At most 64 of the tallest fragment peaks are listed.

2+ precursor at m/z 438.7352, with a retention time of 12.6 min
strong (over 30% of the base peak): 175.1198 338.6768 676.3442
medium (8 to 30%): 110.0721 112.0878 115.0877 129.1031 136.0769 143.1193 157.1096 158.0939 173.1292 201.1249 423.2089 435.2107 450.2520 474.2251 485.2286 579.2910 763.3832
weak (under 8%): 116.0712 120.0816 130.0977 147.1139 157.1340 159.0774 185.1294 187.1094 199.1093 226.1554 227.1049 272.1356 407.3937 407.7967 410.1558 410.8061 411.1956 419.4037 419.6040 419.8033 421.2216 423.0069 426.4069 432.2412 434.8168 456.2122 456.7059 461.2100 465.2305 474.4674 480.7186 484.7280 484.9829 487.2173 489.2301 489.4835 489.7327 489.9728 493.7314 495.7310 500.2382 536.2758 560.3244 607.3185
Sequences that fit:
1. LSPEFQR (prob. 98%)
Formula: C39H61N11O12; Cleavages seen: 5 of 6; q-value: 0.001; Protein: B-box zinc finger (DEACI_3351, A0A8S0WHG1); Residues: 180-186; Measured neutral mass: 875.456 Da; Order taken from the database: F5-Q6
Marked peaks:
ion	m/z
y1	175.1198
y5++	338.6768
y5	676.3442
y1-H2O	157.1096
y4	579.2910
y3	450.2520
a2	173.1292
Imm-R-NH3	112.0878
y1-NH3	158.0939
b2	201.1249
y6	763.3832
Imm-F	120.0816
internal PE	227.1049
internal PE-CO	199.1093
y3-H2O	432.2412
internal SPEF	461.2100

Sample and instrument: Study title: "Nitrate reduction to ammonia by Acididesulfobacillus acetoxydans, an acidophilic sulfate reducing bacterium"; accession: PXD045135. The origin of the sample is Acididesulfobacillus acetoxydans. Sample conditions: strain: DSM 29876; material: cells; medium: anoxic basal medium with glycerol and yeast extract; time: mid-exponential phase; treatment: nitrate as electron acceptor (20 mM nitrate). The protease used was trypsin. Measured on Orbitrap Exploris 480 (HCD).